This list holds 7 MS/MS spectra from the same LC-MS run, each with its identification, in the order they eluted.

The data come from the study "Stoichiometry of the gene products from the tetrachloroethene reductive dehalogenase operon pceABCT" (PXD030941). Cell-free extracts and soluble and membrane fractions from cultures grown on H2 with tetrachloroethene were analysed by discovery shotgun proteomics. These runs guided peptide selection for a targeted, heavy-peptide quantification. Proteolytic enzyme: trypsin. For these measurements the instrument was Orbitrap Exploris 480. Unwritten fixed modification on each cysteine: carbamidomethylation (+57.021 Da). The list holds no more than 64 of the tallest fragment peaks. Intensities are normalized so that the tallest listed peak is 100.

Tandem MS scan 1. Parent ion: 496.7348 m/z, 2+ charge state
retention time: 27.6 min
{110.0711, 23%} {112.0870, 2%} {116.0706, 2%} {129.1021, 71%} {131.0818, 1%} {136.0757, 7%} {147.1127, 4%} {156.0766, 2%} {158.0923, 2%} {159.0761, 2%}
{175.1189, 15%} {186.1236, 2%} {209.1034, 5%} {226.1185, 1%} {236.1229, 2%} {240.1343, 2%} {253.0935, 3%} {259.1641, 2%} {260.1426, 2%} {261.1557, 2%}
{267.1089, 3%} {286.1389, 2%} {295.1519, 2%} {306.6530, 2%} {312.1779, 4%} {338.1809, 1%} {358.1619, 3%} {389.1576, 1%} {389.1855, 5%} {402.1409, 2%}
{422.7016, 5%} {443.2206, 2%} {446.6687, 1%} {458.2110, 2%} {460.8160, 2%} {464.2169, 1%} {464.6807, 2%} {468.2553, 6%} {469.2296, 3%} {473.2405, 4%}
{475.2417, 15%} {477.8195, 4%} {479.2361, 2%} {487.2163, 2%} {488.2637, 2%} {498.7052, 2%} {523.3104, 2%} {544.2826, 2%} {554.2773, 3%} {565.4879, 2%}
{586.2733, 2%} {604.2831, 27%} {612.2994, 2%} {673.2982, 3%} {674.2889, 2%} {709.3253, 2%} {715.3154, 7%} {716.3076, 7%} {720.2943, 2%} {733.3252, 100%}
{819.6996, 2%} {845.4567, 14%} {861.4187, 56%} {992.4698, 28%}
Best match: MKEEYHR
Certainty: 0.99
Could also be: none in contention
PTMs: none | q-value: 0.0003 | Measured neutral mass: 991.455 Da
Explained peaks:
{110.0711, 23%}(H immonium) {112.0870, 2%}(R-NH3 immonium) {116.0706, 2%}(n/a) {129.1021, 71%}(n/a) {131.0818, 1%}(n/a) {136.0757, 7%}(Y immonium) {147.1127, 4%}(n/a) {156.0766, 2%}(n/a) {158.0923, 2%}(y(1)-NH3+) {159.0761, 2%}(n/a)
{175.1189, 15%}(y(1)+) {186.1236, 2%}(n/a) {209.1034, 5%}(n/a) {226.1185, 1%}(n/a) {236.1229, 2%}(n/a) {240.1343, 2%}(n/a) {253.0935, 3%}(n/a) {259.1641, 2%}(n/a) {260.1426, 2%}(b(2)+) {261.1557, 2%}(n/a)
{267.1089, 3%}(n/a) {286.1389, 2%}(n/a) {295.1519, 2%}(y(2)-NH3+) {306.6530, 2%}(n/a) {312.1779, 4%}(y(2)+) {338.1809, 1%}(n/a) {358.1619, 3%}(y(5)-H2O++) {389.1576, 1%}(n/a) {389.1855, 5%}(b(3)+) {402.1409, 2%}(n/a)
{422.7016, 5%}(y(6)-NH3++) {443.2206, 2%}(n/a) {446.6687, 1%}(n/a) {458.2110, 2%}(y(3)-NH3+) {460.8160, 2%}(n/a) {464.2169, 1%}(n/a) {464.6807, 2%}(n/a) {468.2553, 6%}(n/a) {469.2296, 3%}(n/a) {473.2405, 4%}(n/a)
{475.2417, 15%}(y(3)+) {477.8195, 4%}(n/a) {479.2361, 2%}(n/a) {487.2163, 2%}(n/a) {488.2637, 2%}(n/a) {498.7052, 2%}(n/a) {523.3104, 2%}(n/a) {544.2826, 2%}(n/a) {554.2773, 3%}(n/a) {565.4879, 2%}(n/a)
{586.2733, 2%}(y(4)-H2O+) {604.2831, 27%}(y(4)+) {612.2994, 2%}(n/a) {673.2982, 3%}(n/a) {674.2889, 2%}(n/a) {709.3253, 2%}(n/a) {715.3154, 7%}(y(5)-H2O+) {716.3076, 7%}(n/a) {720.2943, 2%}(n/a) {733.3252, 100%}(y(5)+)
{819.6996, 2%}(n/a) {845.4567, 14%}(n/a) {861.4187, 56%}(y(6)+) {992.4698, 28%}(n/a)

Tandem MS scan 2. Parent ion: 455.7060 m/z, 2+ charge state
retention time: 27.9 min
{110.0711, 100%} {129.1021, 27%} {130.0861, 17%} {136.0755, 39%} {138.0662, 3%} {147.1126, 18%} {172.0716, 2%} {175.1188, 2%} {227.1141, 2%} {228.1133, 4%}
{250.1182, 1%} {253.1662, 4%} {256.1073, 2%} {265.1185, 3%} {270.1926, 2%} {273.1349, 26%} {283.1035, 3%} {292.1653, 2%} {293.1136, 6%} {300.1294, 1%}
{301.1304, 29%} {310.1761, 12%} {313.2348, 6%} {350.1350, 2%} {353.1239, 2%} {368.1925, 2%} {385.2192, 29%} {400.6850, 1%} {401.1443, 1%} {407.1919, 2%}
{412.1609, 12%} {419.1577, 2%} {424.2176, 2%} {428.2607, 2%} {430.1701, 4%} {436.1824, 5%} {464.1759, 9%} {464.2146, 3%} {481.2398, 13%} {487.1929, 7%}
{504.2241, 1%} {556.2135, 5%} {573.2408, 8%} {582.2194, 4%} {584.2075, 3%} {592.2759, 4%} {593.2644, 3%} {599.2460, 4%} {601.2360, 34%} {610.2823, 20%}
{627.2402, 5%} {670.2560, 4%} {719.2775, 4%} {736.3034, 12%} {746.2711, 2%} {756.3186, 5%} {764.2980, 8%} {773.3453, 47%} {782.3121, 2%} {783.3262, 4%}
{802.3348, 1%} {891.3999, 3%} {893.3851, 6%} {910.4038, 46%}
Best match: HYEGNYK
Certainty: 0.99
Could also be: none in contention
PTMs: none | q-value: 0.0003 | Measured neutral mass: 909.397 Da
Explained peaks:
{110.0711, 100%}(H immonium) {129.1021, 27%}(y(1)-H2O+) {130.0861, 17%}(y(1)-NH3+) {136.0755, 39%}(Y immonium) {138.0662, 3%}(n/a) {147.1126, 18%}(y(1)+) {172.0716, 2%}(internal GN) {175.1188, 2%}(n/a) {227.1141, 2%}(n/a) {228.1133, 4%}(n/a)
{250.1182, 1%}(n/a) {253.1662, 4%}(n/a) {256.1073, 2%}(n/a) {265.1185, 3%}(internal YE-CO) {270.1926, 2%}(n/a) {273.1349, 26%}(a(2)+) {283.1035, 3%}(n/a) {292.1653, 2%}(y(2)-H2O+) {293.1136, 6%}(internal YE) {300.1294, 1%}(n/a)
{301.1304, 29%}(b(2)+) {310.1761, 12%}(y(2)+) {313.2348, 6%}(n/a) {350.1350, 2%}(internal YEG) {353.1239, 2%}(n/a) {368.1925, 2%}(n/a) {385.2192, 29%}(n/a) {400.6850, 1%}(n/a) {401.1443, 1%}(n/a) {407.1919, 2%}(y(3)-NH3+)
{412.1609, 12%}(b(3)-H2O+) {419.1577, 2%}(n/a) {424.2176, 2%}(y(3)+) {428.2607, 2%}(n/a) {430.1701, 4%}(b(3)+) {436.1824, 5%}(n/a) {464.1759, 9%}(internal YEGN) {464.2146, 3%}(y(4)-NH3+) {481.2398, 13%}(y(4)+) {487.1929, 7%}(b(4)+)
{504.2241, 1%}(n/a) {556.2135, 5%}(n/a) {573.2408, 8%}(a(5)+) {582.2194, 4%}(n/a) {584.2075, 3%}(b(5)-NH3+) {592.2759, 4%}(y(5)-H2O+) {593.2644, 3%}(n/a) {599.2460, 4%}(n/a) {601.2360, 34%}(b(5)+) {610.2823, 20%}(y(5)+)
{627.2402, 5%}(n/a) {670.2560, 4%}(n/a) {719.2775, 4%}(n/a) {736.3034, 12%}(a(6)+) {746.2711, 2%}(n/a) {756.3186, 5%}(y(6)-NH3+) {764.2980, 8%}(b(6)+) {773.3453, 47%}(y(6)+) {782.3121, 2%}(n/a) {783.3262, 4%}(n/a)
{802.3348, 1%}(n/a) {891.3999, 3%}(n/a) {893.3851, 6%}(n/a) {910.4038, 46%}(precursor+)

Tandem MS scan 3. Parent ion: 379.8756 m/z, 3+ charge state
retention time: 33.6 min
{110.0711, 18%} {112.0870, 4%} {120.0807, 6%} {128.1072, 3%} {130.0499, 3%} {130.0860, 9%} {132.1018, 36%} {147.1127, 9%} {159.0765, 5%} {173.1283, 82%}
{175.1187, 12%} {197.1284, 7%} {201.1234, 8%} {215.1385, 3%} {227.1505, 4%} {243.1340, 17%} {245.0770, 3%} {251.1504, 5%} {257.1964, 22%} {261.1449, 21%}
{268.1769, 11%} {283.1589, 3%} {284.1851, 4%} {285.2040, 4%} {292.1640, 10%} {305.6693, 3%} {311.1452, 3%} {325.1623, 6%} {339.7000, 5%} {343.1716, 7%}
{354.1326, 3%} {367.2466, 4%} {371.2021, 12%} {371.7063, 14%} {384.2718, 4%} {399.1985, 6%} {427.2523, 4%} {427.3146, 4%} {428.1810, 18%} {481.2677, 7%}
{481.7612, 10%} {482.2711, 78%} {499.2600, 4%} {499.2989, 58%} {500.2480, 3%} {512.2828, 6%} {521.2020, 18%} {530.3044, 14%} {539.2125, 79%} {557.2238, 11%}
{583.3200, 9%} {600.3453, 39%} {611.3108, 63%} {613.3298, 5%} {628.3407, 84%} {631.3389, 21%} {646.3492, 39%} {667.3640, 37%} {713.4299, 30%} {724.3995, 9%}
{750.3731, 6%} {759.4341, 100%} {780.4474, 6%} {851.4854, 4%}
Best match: SAQAIHNQIR
Certainty: 0.90
Could also be: none in contention
PTMs: none | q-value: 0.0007 | Measured neutral mass: 1136.605 Da
Explained peaks:
{110.0711, 18%}(H immonium) {112.0870, 4%}(R-NH3 immonium) {120.0807, 6%}(n/a) {128.1072, 3%}(n/a) {130.0499, 3%}(n/a) {130.0860, 9%}(n/a) {132.1018, 36%}(n/a) {147.1127, 9%}(n/a) {159.0765, 5%}(b(2)+) {173.1283, 82%}(n/a)
{175.1187, 12%}(y(1)+) {197.1284, 7%}(n/a) {201.1234, 8%}(n/a) {215.1385, 3%}(n/a) {227.1505, 4%}(n/a) {243.1340, 17%}(n/a) {245.0770, 3%}(n/a) {251.1504, 5%}(n/a) {257.1964, 22%}(n/a) {261.1449, 21%}(n/a)
{268.1769, 11%}(n/a) {283.1589, 3%}(n/a) {284.1851, 4%}(n/a) {285.2040, 4%}(n/a) {292.1640, 10%}(n/a) {305.6693, 3%}(n/a) {311.1452, 3%}(n/a) {325.1623, 6%}(n/a) {339.7000, 5%}(n/a) {343.1716, 7%}(n/a)
{354.1326, 3%}(n/a) {367.2466, 4%}(n/a) {371.2021, 12%}(n/a) {371.7063, 14%}(n/a) {384.2718, 4%}(n/a) {399.1985, 6%}(n/a) {427.2523, 4%}(n/a) {427.3146, 4%}(n/a) {428.1810, 18%}(n/a) {481.2677, 7%}(n/a)
{481.7612, 10%}(y(8)-NH3++) {482.2711, 78%}(n/a) {499.2600, 4%}(n/a) {499.2989, 58%}(n/a) {500.2480, 3%}(n/a) {512.2828, 6%}(n/a) {521.2020, 18%}(n/a) {530.3044, 14%}(y(4)+) {539.2125, 79%}(n/a) {557.2238, 11%}(n/a)
{583.3200, 9%}(n/a) {600.3453, 39%}(n/a) {611.3108, 63%}(n/a) {613.3298, 5%}(n/a) {628.3407, 84%}(n/a) {631.3389, 21%}(n/a) {646.3492, 39%}(n/a) {667.3640, 37%}(y(5)+) {713.4299, 30%}(n/a) {724.3995, 9%}(n/a)
{750.3731, 6%}(n/a) {759.4341, 100%}(n/a) {780.4474, 6%}(y(6)+) {851.4854, 4%}(y(7)+)

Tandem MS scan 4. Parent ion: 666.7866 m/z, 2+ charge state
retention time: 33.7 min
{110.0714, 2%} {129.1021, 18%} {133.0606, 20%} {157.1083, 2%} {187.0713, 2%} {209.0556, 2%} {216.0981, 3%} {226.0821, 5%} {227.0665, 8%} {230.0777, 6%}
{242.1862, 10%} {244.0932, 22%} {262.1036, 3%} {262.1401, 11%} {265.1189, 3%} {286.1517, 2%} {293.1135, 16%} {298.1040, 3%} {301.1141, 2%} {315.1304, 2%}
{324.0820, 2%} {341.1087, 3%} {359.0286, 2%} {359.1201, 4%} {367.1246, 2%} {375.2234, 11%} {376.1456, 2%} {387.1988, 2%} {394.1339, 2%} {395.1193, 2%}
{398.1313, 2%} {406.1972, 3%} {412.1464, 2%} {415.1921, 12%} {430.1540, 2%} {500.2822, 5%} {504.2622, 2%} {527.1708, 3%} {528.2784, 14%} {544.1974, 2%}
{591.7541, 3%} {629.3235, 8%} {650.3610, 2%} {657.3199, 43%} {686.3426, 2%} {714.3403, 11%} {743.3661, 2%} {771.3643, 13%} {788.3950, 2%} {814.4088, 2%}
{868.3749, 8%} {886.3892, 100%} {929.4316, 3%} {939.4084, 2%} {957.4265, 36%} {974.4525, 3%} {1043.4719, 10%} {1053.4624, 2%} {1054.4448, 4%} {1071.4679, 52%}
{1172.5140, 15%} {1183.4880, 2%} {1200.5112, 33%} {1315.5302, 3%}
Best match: REELEGGDANEN
Certainty: 0.99
Could also be: none in contention
PTMs: none | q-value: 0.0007 | Measured neutral mass: 1331.559 Da
Explained peaks:
{110.0714, 2%}(n/a) {129.1021, 18%}(n/a) {133.0606, 20%}(y(1)+) {157.1083, 2%}(n/a) {187.0713, 2%}(internal EG) {209.0556, 2%}(n/a) {216.0981, 3%}(n/a) {226.0821, 5%}(n/a) {227.0665, 8%}(n/a) {230.0777, 6%}(internal GGD)
{242.1862, 10%}(n/a) {244.0932, 22%}(y(2)-H2O+) {262.1036, 3%}(y(2)+) {262.1401, 11%}(n/a) {265.1189, 3%}(n/a) {286.1517, 2%}(b(2)+) {293.1135, 16%}(n/a) {298.1040, 3%}(n/a) {301.1141, 2%}(internal DAN) {315.1304, 2%}(internal ANE)
{324.0820, 2%}(n/a) {341.1087, 3%}(n/a) {359.0286, 2%}(n/a) {359.1201, 4%}(y(3)-NH3+) {367.1246, 2%}(n/a) {375.2234, 11%}(n/a) {376.1456, 2%}(y(3)+) {387.1988, 2%}(a(3)+) {394.1339, 2%}(n/a) {395.1193, 2%}(n/a)
{398.1313, 2%}(n/a) {406.1972, 3%}(n/a) {412.1464, 2%}(n/a) {415.1921, 12%}(b(3)+) {430.1540, 2%}(y(4)-NH3+) {500.2822, 5%}(a(4)+) {504.2622, 2%}(n/a) {527.1708, 3%}(n/a) {528.2784, 14%}(b(4)+) {544.1974, 2%}(y(5)-H2O+)
{591.7541, 3%}(b(11)-H2O++) {629.3235, 8%}(a(5)+) {650.3610, 2%}(n/a) {657.3199, 43%}(b(5)+) {686.3426, 2%}(a(6)+) {714.3403, 11%}(b(6)+) {743.3661, 2%}(a(7)+) {771.3643, 13%}(b(7)+) {788.3950, 2%}(n/a) {814.4088, 2%}(n/a)
{868.3749, 8%}(b(8)-H2O+) {886.3892, 100%}(b(8)+) {929.4316, 3%}(a(9)+) {939.4084, 2%}(b(9)-H2O+) {957.4265, 36%}(b(9)+) {974.4525, 3%}(n/a) {1043.4719, 10%}(a(10)+) {1053.4624, 2%}(b(10)-H2O+) {1054.4448, 4%}(b(10)-NH3+) {1071.4679, 52%}(b(10)+)
{1172.5140, 15%}(a(11)+) {1183.4880, 2%}(b(11)-NH3+) {1200.5112, 33%}(b(11)+) {1315.5302, 3%}(n/a)

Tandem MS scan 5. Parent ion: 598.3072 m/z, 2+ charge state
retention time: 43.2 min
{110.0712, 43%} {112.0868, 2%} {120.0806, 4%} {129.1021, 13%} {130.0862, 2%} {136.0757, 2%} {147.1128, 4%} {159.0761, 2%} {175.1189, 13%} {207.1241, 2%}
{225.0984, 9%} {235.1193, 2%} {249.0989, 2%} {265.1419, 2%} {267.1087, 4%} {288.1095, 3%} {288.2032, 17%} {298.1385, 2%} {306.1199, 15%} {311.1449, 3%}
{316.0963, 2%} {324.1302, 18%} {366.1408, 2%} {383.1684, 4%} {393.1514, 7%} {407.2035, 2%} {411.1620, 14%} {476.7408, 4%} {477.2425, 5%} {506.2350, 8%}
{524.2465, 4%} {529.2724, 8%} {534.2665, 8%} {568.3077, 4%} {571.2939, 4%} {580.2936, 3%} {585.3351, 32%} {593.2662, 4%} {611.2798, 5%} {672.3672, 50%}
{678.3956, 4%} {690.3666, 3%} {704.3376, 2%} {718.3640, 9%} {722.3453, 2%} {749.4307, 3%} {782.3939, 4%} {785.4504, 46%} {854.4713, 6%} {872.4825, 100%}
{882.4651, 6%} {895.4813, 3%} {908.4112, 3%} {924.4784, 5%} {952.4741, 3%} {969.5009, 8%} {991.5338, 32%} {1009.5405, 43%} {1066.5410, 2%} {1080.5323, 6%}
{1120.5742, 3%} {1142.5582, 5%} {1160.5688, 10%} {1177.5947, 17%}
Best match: GEHSLSPAEIR
Certainty: 0.99
Could also be: none in contention
PTMs: none | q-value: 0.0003 | Measured neutral mass: 1194.600 Da
Explained peaks:
{110.0712, 43%}(H immonium) {112.0868, 2%}(R-NH3 immonium) {120.0806, 4%}(n/a) {129.1021, 13%}(n/a) {130.0862, 2%}(n/a) {136.0757, 2%}(n/a) {147.1128, 4%}(n/a) {159.0761, 2%}(a(2)+) {175.1189, 13%}(y(1)+) {207.1241, 2%}(n/a)
{225.0984, 9%}(internal HS) {235.1193, 2%}(n/a) {249.0989, 2%}(internal EH-H2O) {265.1419, 2%}(n/a) {267.1087, 4%}(internal EH) {288.1095, 3%}(n/a) {288.2032, 17%}(y(2)+) {298.1385, 2%}(internal PAE) {306.1199, 15%}(b(3)-H2O+) {311.1449, 3%}(n/a)
{316.0963, 2%}(n/a) {324.1302, 18%}(b(3)+) {366.1408, 2%}(n/a) {383.1684, 4%}(a(4)+) {393.1514, 7%}(b(4)-H2O+) {407.2035, 2%}(n/a) {411.1620, 14%}(b(4)+) {476.7408, 4%}(n/a) {477.2425, 5%}(n/a) {506.2350, 8%}(b(5)-H2O+)
{524.2465, 4%}(b(5)+) {529.2724, 8%}(n/a) {534.2665, 8%}(n/a) {568.3077, 4%}(y(5)-NH3+) {571.2939, 4%}(n/a) {580.2936, 3%}(n/a) {585.3351, 32%}(y(5)+) {593.2662, 4%}(b(6)-H2O+) {611.2798, 5%}(b(6)+) {672.3672, 50%}(y(6)+)
{678.3956, 4%}(n/a) {690.3666, 3%}(n/a) {704.3376, 2%}(n/a) {718.3640, 9%}(n/a) {722.3453, 2%}(n/a) {749.4307, 3%}(n/a) {782.3939, 4%}(n/a) {785.4504, 46%}(y(7)+) {854.4713, 6%}(y(8)-H2O+) {872.4825, 100%}(y(8)+)
{882.4651, 6%}(n/a) {895.4813, 3%}(n/a) {908.4112, 3%}(b(9)+) {924.4784, 5%}(n/a) {952.4741, 3%}(n/a) {969.5009, 8%}(n/a) {991.5338, 32%}(y(9)-H2O+) {1009.5405, 43%}(y(9)+) {1066.5410, 2%}(n/a) {1080.5323, 6%}(n/a)
{1120.5742, 3%}(y(10)-H2O+) {1142.5582, 5%}(n/a) {1160.5688, 10%}(n/a) {1177.5947, 17%}(n/a)

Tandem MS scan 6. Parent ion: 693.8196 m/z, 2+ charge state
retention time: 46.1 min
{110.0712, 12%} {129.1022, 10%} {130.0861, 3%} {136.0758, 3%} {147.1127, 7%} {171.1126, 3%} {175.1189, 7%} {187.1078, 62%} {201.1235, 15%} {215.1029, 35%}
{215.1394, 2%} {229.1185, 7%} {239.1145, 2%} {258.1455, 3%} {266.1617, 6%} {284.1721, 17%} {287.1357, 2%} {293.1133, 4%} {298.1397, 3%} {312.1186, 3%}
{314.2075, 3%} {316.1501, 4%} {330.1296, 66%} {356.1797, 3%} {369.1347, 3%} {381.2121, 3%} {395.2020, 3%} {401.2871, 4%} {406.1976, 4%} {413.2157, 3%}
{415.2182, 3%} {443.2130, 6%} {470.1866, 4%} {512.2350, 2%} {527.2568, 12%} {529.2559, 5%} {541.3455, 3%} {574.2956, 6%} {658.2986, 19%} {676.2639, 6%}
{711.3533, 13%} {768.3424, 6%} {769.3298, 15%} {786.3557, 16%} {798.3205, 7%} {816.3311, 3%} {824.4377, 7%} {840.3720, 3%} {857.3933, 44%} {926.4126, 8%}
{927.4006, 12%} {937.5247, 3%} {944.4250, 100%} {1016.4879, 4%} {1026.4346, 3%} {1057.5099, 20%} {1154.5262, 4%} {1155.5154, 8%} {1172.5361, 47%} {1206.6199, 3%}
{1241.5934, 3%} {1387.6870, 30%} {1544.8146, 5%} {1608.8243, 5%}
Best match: DVDLSAQMNEHK
Certainty: 0.99
Could also be: none in contention
PTMs: none | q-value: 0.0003 | Measured neutral mass: 1385.625 Da
Explained peaks:
{110.0712, 12%}(H immonium) {129.1022, 10%}(y(1)-H2O+) {130.0861, 3%}(y(1)-NH3+) {136.0758, 3%}(n/a) {147.1127, 7%}(y(1)+) {171.1126, 3%}(n/a) {175.1189, 7%}(n/a) {187.1078, 62%}(a(2)+) {201.1235, 15%}(internal LS) {215.1029, 35%}(b(2)+)
{215.1394, 2%}(n/a) {229.1185, 7%}(internal DL) {239.1145, 2%}(n/a) {258.1455, 3%}(n/a) {266.1617, 6%}(y(2)-H2O+) {284.1721, 17%}(y(2)+) {287.1357, 2%}(internal SAQ) {293.1133, 4%}(n/a) {298.1397, 3%}(internal DLS-H2O) {312.1186, 3%}(b(3)-H2O+)
{314.2075, 3%}(n/a) {316.1501, 4%}(internal DLS) {330.1296, 66%}(b(3)+) {356.1797, 3%}(n/a) {369.1347, 3%}(n/a) {381.2121, 3%}(n/a) {395.2020, 3%}(y(3)-H2O+) {401.2871, 4%}(n/a) {406.1976, 4%}(n/a) {413.2157, 3%}(y(3)+)
{415.2182, 3%}(a(4)+) {443.2130, 6%}(b(4)+) {470.1866, 4%}(n/a) {512.2350, 2%}(b(5)-H2O+) {527.2568, 12%}(y(4)+) {529.2559, 5%}(y(9)++) {541.3455, 3%}(n/a) {574.2956, 6%}(n/a) {658.2986, 19%}(y(5)+) {676.2639, 6%}(n/a)
{711.3533, 13%}(n/a) {768.3424, 6%}(y(6)-H2O+) {769.3298, 15%}(y(6)-NH3+) {786.3557, 16%}(y(6)+) {798.3205, 7%}(n/a) {816.3311, 3%}(n/a) {824.4377, 7%}(n/a) {840.3720, 3%}(y(7)-NH3+) {857.3933, 44%}(y(7)+) {926.4126, 8%}(y(8)-H2O+)
{927.4006, 12%}(y(8)-NH3+) {937.5247, 3%}(n/a) {944.4250, 100%}(y(8)+) {1016.4879, 4%}(n/a) {1026.4346, 3%}(n/a) {1057.5099, 20%}(y(9)+) {1154.5262, 4%}(y(10)-H2O+) {1155.5154, 8%}(y(10)-NH3+) {1172.5361, 47%}(y(10)+) {1206.6199, 3%}(n/a)
{1241.5934, 3%}(n/a) {1387.6870, 30%}(n/a) {1544.8146, 5%}(n/a) {1608.8243, 5%}(n/a)

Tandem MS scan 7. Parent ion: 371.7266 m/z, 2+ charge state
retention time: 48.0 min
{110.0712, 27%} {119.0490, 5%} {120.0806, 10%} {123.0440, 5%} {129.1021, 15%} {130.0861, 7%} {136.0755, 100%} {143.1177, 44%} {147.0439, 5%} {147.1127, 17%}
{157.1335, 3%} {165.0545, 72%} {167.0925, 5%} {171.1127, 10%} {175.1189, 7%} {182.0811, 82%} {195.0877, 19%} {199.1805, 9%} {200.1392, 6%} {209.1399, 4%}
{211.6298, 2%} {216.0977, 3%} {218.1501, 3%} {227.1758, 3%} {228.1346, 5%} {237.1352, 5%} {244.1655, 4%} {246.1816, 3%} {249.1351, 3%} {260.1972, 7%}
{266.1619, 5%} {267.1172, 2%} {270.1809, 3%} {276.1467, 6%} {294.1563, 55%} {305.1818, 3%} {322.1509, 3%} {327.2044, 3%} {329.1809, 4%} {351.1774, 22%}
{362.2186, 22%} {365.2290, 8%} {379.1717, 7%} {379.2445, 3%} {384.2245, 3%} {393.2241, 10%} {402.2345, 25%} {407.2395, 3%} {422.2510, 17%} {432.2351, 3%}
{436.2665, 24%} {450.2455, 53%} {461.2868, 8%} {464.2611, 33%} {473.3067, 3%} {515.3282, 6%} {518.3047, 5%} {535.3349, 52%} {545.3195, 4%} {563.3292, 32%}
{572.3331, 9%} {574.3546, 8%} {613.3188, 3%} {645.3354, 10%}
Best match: GLGIPSAK
Certainty: 0.90
Could also be: none in contention
PTMs: none | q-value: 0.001 | Measured neutral mass: 741.439 Da
Explained peaks:
{110.0712, 27%}(n/a) {119.0490, 5%}(n/a) {120.0806, 10%}(n/a) {123.0440, 5%}(n/a) {129.1021, 15%}(y(1)-H2O+) {130.0861, 7%}(y(1)-NH3+) {136.0755, 100%}(n/a) {143.1177, 44%}(a(2)+) {147.0439, 5%}(n/a) {147.1127, 17%}(y(1)+)
{157.1335, 3%}(n/a) {165.0545, 72%}(n/a) {167.0925, 5%}(n/a) {171.1127, 10%}(b(2)+) {175.1189, 7%}(n/a) {182.0811, 82%}(n/a) {195.0877, 19%}(n/a) {199.1805, 9%}(n/a) {200.1392, 6%}(a(3)+) {209.1399, 4%}(n/a)
{211.6298, 2%}(n/a) {216.0977, 3%}(n/a) {218.1501, 3%}(y(2)+) {227.1758, 3%}(n/a) {228.1346, 5%}(b(3)+) {237.1352, 5%}(n/a) {244.1655, 4%}(n/a) {246.1816, 3%}(n/a) {249.1351, 3%}(n/a) {260.1972, 7%}(n/a)
{266.1619, 5%}(n/a) {267.1172, 2%}(n/a) {270.1809, 3%}(n/a) {276.1467, 6%}(n/a) {294.1563, 55%}(n/a) {305.1818, 3%}(y(3)+) {322.1509, 3%}(n/a) {327.2044, 3%}(n/a) {329.1809, 4%}(n/a) {351.1774, 22%}(n/a)
{362.2186, 22%}(n/a) {365.2290, 8%}(n/a) {379.1717, 7%}(n/a) {379.2445, 3%}(n/a) {384.2245, 3%}(y(4)-H2O+) {393.2241, 10%}(n/a) {402.2345, 25%}(y(4)+) {407.2395, 3%}(n/a) {422.2510, 17%}(n/a) {432.2351, 3%}(n/a)
{436.2665, 24%}(n/a) {450.2455, 53%}(n/a) {461.2868, 8%}(n/a) {464.2611, 33%}(n/a) {473.3067, 3%}(n/a) {515.3282, 6%}(n/a) {518.3047, 5%}(n/a) {535.3349, 52%}(n/a) {545.3195, 4%}(n/a) {563.3292, 32%}(n/a)
{572.3331, 9%}(n/a) {574.3546, 8%}(n/a) {613.3188, 3%}(n/a) {645.3354, 10%}(n/a)